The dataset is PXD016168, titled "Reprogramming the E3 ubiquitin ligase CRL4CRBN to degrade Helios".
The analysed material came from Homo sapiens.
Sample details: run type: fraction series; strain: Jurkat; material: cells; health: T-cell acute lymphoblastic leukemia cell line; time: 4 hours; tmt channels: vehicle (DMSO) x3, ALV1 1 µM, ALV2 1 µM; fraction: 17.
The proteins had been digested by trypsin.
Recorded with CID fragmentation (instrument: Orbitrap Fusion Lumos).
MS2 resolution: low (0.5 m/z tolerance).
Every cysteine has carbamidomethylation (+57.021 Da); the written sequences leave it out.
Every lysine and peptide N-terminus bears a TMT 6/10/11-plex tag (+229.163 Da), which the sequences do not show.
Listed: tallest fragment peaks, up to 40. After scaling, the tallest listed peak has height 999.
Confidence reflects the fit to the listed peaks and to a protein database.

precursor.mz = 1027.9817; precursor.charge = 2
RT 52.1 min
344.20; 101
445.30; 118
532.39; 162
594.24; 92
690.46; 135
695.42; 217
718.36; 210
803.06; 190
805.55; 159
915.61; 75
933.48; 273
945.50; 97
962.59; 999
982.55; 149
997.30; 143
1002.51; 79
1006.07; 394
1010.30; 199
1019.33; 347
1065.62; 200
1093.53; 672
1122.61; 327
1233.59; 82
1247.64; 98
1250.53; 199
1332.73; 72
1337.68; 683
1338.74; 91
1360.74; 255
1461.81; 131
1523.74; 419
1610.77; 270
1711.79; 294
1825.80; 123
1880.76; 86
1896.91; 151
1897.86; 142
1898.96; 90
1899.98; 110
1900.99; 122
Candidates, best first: {"NTSWSQCPGLTACSTR": 0.99}
Formula: C81[13C]4H136N25[15N]O29S2 | Precursor error: -1.2 ppm | Share of listed intensity explained: 77% | Bonds covered: 10 of 15 | From protein: Isoform 2 of Elongin-B (ELOB, Q15370-2) | Observed mass: 2053.949 Da | Stretches of unproven order: P8-G9, A12-R16
Labelled peaks:
344.20; 101 b1
445.30; 118 b2
532.39; 162 b3
594.24; 92 y5
690.46; 135 a4
695.42; 217 y6
718.36; 210 b4
803.06; 190 unknown
805.55; 159 b5
915.61; 75 b6-H2O
933.48; 273 b6
945.50; 97 y9-NH3
962.59; 999 y9
982.55; 149 unknown
997.30; 143 unknown
1002.51; 79 unknown
1006.07; 394 unknown
1010.30; 199 unknown
1019.33; 347 precursor-H2O++
1065.62; 200 a7
1093.53; 672 b7
1122.61; 327 y10
1233.59; 82 y11-NH3
1247.64; 98 b9
1250.53; 199 y11
1332.73; 72 a10
1337.68; 683 y12
1338.74; 91 y12 M+1
1360.74; 255 b10
1461.81; 131 b11
1523.74; 419 y13
1610.77; 270 y14
1711.79; 294 y15
1825.80; 123 unknown
1880.76; 86 unknown
1896.91; 151 unknown
1897.86; 142 unknown
1898.96; 90 unknown
1899.98; 110 unknown
1900.99; 122 unknown